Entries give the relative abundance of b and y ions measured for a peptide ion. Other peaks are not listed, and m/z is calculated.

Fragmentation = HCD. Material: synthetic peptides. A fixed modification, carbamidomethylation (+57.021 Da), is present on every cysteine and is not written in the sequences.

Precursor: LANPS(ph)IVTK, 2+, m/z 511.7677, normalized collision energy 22
147.113 (rel. int. 9) <y1>
185.128 (rel. int. 96) <b2>
248.160 (rel. int. 10) <y2>
299.171 (rel. int. 80) <b3>
347.229 (rel. int. 5) <y3>
362.686 (rel. int. 15) <y6^2>
419.707 (rel. int. 95) <y7^2>
455.226 (rel. int. 6) <y8^2>
460.313 (rel. int. 5) <y4>
627.311 (rel. int. 8) <y5>
724.364 (rel. int. 91) <y6>
775.375 (rel. int. 3) <b7>
838.407 (rel. int. 100) <y7>
909.444 (rel. int. 39) <y8>

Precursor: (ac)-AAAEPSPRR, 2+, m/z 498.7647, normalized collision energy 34
175.119 (rel. int. 33) <y1>
185.092 (rel. int. 60) <b2>
256.129 (rel. int. 53) <b3>
306.682 (rel. int. 100) <y5^2>
371.204 (rel. int. 7) <y6^2>
385.172 (rel. int. 7) <b4>
406.722 (rel. int. 12) <y7^2>
428.273 (rel. int. 4) <y3>
442.241 (rel. int. 17) <y8^2>
515.305 (rel. int. 3) <y4>
612.358 (rel. int. 45) <y5>
741.400 (rel. int. 7) <y6>
812.437 (rel. int. 4) <y7>
822.410 (rel. int. 8) <b8>
883.474 (rel. int. 1) <y8>

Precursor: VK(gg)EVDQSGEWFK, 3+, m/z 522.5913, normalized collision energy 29
147.113 (rel. int. 28) <y1>
236.132 (rel. int. 1) <b3^2>
294.181 (rel. int. 37) <y2>
342.214 (rel. int. 17) <b2>
343.179 (rel. int. 22) <b5^2>
377.182 (rel. int. 7) <y6^2>
407.209 (rel. int. 5) <b6^2>
450.725 (rel. int. 4) <b7^2>
471.256 (rel. int. 38) <b3>
480.261 (rel. int. 35) <y3>
570.325 (rel. int. 33) <b4>
609.303 (rel. int. 17) <y4>
666.325 (rel. int. 93) <y5>
685.352 (rel. int. 48) <b5>
733.849 (rel. int. 5) <y11^2>
753.357 (rel. int. 100) <y6>
813.410 (rel. int. 14) <b6>
881.415 (rel. int. 8) <y7>
996.442 (rel. int. 5) <y8>
1086.506 (rel. int. 3) <b9>

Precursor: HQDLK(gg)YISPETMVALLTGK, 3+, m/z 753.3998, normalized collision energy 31
147.113 (rel. int. 10) <y1>
204.134 (rel. int. 16) <y2>
266.125 (rel. int. 21) <b2>
305.182 (rel. int. 38) <y3>
368.690 (rel. int. 8) <b5^2>
381.152 (rel. int. 19) <b3>
418.266 (rel. int. 21) <y4>
450.222 (rel. int. 14) <b6^2>
494.236 (rel. int. 40) <b4>
531.350 (rel. int. 23) <y5>
550.280 (rel. int. 22) <b8^2>
580.323 (rel. int. 64) <y11^2>
598.807 (rel. int. 7) <b9^2>
602.387 (rel. int. 40) <y6>
623.839 (rel. int. 16) <y12^2>
701.456 (rel. int. 35) <y7>
736.374 (rel. int. 55) <b5>
832.496 (rel. int. 33) <y8>
899.437 (rel. int. 55) <b6>
933.544 (rel. int. 55) <y9>
1012.521 (rel. int. 47) <b7>
1062.586 (rel. int. 31) <y10>
1099.553 (rel. int. 41) <b8>
1159.639 (rel. int. 100) <y11>
1246.671 (rel. int. 53) <y12>

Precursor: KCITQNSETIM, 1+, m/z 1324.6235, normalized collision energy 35
263.142 (rel. int. 5) <y2>
289.133 (rel. int. 39) <b2>
402.217 (rel. int. 71) <b3>
503.265 (rel. int. 45) <b4>
631.323 (rel. int. 100) <b5>
745.366 (rel. int. 60) <b6>
832.398 (rel. int. 50) <b7>
923.414 (rel. int. 6) <y8>
961.441 (rel. int. 65) <b8>
1062.488 (rel. int. 92) <b9>
1175.573 (rel. int. 55) <b10>

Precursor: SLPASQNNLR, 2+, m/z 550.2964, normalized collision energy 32
175.119 (rel. int. 3) <y1>
201.123 (rel. int. 6) <b2>
288.203 (rel. int. 2) <y2>
366.193 (rel. int. 1) <y6^2>
402.246 (rel. int. 3) <y3>
450.238 (rel. int. 100) <y8^2>
516.289 (rel. int. 10) <y4>
644.347 (rel. int. 9) <y5>
731.379 (rel. int. 60) <y6>
802.417 (rel. int. 45) <y7>
899.469 (rel. int. 59) <y8>

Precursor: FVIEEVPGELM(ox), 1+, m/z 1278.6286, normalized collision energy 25
489.271 (rel. int. 1) <b4>
562.254 (rel. int. 100) <y5>
618.313 (rel. int. 9) <b5>
661.323 (rel. int. 7) <y6>
717.382 (rel. int. 9) <b6>
1000.499 (rel. int. 4) <b9>
1113.583 (rel. int. 2) <b10>

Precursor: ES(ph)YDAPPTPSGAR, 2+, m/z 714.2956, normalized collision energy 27
175.119 (rel. int. 2) <y1>
297.048 (rel. int. 1) <b2>
303.178 (rel. int. 1) <y3>
391.711 (rel. int. 60) <y8^2>
427.230 (rel. int. 2) <y9^2>
487.262 (rel. int. 20) <y5>
575.138 (rel. int. 5) <b4>
588.310 (rel. int. 3) <y6>
646.176 (rel. int. 2) <b5>
685.363 (rel. int. 21) <y7>
782.416 (rel. int. 100) <y8>
853.453 (rel. int. 13) <y9>
968.480 (rel. int. 6) <y10>
1131.543 (rel. int. 1) <y11>